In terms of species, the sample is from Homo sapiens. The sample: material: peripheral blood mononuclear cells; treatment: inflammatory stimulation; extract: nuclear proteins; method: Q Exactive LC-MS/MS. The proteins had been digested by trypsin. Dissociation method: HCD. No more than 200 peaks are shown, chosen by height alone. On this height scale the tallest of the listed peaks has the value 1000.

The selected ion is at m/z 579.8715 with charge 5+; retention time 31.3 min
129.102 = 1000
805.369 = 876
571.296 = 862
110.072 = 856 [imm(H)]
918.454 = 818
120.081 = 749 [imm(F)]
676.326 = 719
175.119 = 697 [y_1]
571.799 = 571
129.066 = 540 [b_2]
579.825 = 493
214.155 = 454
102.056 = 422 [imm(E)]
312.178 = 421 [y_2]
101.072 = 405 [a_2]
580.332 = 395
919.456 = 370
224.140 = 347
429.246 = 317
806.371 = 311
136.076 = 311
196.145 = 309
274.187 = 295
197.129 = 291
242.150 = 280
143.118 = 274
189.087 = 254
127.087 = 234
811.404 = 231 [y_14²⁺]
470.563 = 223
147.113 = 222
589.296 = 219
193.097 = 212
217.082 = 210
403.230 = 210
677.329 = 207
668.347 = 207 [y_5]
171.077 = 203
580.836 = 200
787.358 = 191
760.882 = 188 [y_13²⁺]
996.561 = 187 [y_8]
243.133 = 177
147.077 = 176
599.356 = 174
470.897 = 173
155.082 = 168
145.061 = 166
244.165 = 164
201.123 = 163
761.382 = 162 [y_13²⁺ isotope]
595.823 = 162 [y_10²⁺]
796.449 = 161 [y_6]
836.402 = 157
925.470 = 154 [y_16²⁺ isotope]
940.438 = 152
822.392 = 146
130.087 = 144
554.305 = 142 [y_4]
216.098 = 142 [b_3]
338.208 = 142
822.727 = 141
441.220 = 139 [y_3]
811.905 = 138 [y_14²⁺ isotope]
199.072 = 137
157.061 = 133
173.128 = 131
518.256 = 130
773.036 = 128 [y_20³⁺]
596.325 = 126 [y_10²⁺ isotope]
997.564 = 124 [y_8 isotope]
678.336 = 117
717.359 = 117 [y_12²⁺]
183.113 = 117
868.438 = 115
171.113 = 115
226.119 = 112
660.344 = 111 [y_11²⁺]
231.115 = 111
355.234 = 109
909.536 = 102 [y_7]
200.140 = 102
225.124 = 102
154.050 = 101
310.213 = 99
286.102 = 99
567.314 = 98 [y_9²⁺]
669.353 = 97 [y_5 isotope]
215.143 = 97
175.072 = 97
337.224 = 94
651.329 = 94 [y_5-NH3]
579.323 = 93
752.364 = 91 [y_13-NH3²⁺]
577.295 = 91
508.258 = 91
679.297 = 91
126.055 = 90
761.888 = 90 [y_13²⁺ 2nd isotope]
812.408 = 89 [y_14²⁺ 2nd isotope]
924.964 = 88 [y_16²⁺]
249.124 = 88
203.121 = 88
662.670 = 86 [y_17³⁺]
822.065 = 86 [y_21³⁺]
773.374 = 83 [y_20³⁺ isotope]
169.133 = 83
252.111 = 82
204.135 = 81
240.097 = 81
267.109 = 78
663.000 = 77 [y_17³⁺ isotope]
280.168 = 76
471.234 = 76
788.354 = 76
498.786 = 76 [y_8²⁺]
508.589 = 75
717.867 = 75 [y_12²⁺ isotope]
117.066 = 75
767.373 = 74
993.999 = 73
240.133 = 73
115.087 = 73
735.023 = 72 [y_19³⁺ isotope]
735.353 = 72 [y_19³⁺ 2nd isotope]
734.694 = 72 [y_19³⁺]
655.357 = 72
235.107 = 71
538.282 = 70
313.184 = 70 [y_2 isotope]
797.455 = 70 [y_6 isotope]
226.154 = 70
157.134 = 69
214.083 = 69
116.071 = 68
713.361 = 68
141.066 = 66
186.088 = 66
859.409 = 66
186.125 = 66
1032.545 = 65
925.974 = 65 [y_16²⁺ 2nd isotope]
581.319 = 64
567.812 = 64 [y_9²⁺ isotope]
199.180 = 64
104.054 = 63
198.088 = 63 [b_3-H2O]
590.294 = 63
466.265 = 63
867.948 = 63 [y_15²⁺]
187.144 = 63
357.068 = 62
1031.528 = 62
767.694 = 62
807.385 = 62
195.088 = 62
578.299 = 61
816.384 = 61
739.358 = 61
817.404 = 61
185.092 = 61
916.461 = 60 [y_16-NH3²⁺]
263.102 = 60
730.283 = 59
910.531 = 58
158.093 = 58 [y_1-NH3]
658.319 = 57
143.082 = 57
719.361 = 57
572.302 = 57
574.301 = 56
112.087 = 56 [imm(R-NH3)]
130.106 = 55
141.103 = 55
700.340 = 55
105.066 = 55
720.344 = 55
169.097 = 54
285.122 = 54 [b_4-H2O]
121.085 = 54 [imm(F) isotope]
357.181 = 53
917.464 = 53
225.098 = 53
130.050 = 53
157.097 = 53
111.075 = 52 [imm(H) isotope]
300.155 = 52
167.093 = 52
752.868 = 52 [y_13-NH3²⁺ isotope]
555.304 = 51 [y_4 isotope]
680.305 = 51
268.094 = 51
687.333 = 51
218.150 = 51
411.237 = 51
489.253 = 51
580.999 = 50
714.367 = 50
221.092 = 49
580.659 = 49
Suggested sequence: AGSSEFDSEHNLTSNEGHSLKNLEHR - high
Modifications: none
Precursor error: +1.1 ppm
Explained intensity: 29%
Bonds covered: 22 of 25
Organism: Homo sapiens
Precursor neutral mass: 2894.321 Da
Order not shown by the fragments: A1-G2, S4-E5, S8-E9